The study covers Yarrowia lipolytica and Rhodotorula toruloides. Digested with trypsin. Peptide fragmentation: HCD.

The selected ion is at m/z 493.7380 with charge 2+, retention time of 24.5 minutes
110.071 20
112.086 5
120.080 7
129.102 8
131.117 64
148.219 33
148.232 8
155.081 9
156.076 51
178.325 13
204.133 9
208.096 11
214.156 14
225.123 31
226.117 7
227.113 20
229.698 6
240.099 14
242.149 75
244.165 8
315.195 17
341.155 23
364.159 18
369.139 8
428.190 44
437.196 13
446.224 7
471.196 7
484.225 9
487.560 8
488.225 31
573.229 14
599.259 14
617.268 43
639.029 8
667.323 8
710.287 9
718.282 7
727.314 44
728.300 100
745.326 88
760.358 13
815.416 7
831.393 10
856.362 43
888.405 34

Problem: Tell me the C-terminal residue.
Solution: Histidine [H].

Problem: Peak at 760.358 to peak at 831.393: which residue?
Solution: A gap of 71.035 fits alanine (A), residue mass 71.037.

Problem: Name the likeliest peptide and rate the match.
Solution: LQQEFNAH 99%

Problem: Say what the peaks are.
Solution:
110.071	H immonium
120.080	F immonium
156.076	y1+
214.156	a2+
225.123	b2-NH3+
227.113	y2+
242.149	b2+
341.155	y3+
364.159	y6-H2O++
428.190	y7-H2O++
437.196	y7++
471.196	y4-NH3+
488.225	y4+
599.259	y5-H2O+
617.268	y5+
727.314	y6-H2O+
728.300	y6-NH3+
745.326	y6+
760.358	b6+
831.393	b7+
856.362	y7-NH3+

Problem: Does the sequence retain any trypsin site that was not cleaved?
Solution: Missed cleavages: none.

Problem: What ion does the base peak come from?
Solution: What appears at m/z 728.300 is y6-NH3+, namely the last 6 residues (QEFNAH), charge 1+ after loss of ammonia.

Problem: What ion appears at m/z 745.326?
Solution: m/z: 745.326 | Ion: y6+ | Description: the last 6 residues (QEFNAH), charge 1+

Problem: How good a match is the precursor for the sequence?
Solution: Computed m/z 493.7381, giving -0.3 ppm error.